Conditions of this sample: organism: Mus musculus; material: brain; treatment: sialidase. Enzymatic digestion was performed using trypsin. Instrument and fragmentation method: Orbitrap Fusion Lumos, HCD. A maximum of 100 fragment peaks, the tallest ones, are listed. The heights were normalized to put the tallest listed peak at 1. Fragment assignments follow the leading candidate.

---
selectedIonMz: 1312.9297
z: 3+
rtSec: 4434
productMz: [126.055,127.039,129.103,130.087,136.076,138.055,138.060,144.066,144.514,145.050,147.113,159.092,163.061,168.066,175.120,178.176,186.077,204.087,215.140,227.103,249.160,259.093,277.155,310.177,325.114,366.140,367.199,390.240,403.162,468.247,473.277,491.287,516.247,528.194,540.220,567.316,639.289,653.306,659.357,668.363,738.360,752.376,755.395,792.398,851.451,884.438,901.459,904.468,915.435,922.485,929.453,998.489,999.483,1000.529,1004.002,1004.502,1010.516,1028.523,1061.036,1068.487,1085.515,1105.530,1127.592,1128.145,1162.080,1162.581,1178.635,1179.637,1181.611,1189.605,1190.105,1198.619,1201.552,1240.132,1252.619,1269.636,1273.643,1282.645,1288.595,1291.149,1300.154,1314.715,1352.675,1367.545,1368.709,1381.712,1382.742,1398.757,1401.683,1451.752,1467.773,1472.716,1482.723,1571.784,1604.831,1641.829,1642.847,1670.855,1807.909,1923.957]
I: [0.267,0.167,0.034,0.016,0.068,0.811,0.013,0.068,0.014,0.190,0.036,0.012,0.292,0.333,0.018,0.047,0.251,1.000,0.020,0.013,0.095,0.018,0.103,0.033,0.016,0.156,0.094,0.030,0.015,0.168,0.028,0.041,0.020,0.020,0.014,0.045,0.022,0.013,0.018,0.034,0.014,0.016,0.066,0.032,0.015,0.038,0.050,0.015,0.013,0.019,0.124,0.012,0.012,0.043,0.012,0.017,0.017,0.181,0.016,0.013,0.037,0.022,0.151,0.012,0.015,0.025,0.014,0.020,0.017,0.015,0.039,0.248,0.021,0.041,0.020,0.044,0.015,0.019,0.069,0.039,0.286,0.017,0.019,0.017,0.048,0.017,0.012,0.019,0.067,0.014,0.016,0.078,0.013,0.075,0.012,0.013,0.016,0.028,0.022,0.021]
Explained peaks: 129.10 -> y1-H2O | 130.09 -> y1-NH3 | 136.08 -> Y immonium | 138.06 -> HexNAc fragment | 144.07 -> HexNAc fragment | 147.11 -> y1 | 159.09 -> W immonium | 168.07 -> HexNAc-2H2O | 186.08 -> HexNAc-H2O | 204.09 -> HexNAc | 215.14 -> internal-IT | 249.16 -> a2 | 277.16 -> b2 | 310.18 -> y2 | 366.14 -> HexHexNAc | 367.20 -> y3 | 390.24 -> b3 | 403.16 -> internal-TWD | 468.25 -> y4 | 473.28 -> b4-H2O | 491.29 -> b4 | 516.25 -> internal-ITWD | 528.19 -> Hex2HexNAc | 540.22 -> internal-TWDH | 567.32 -> y5 | 659.36 -> b5-H2O | 668.36 -> y6 | 755.40 -> y7 | 792.40 -> b6 | 884.44 -> y8 | 901.46 -> a7 | 929.45 -> b7 | 998.49 -> y9 | 1000.53 -> a8 | 1004.00 -> y18++ | 1004.50 -> y18++ iso1 | 1010.52 -> b8-H2O | 1028.52 -> b8 | 1068.49 -> y10-NH3 | 1085.52 -> y10 | 1127.59 -> b9 | 1198.62 -> b10 | 1252.62 -> y12-NH3 | 1269.64 -> y12 | 1300.15 -> Y1++ | 1368.71 -> y13 | 1398.76 -> b12 | 1401.68 -> Y2++ | 1467.77 -> y14 | 1482.72 -> Y3++ | 1604.83 -> y15 | 1641.83 -> b14
Peptide candidates:
1. YIITWDHVVALSNESTVTGYK, glycosylated (about 1541 Da of glycan, composition uncertain), probability 90%
Observed mass: 3935.767 Da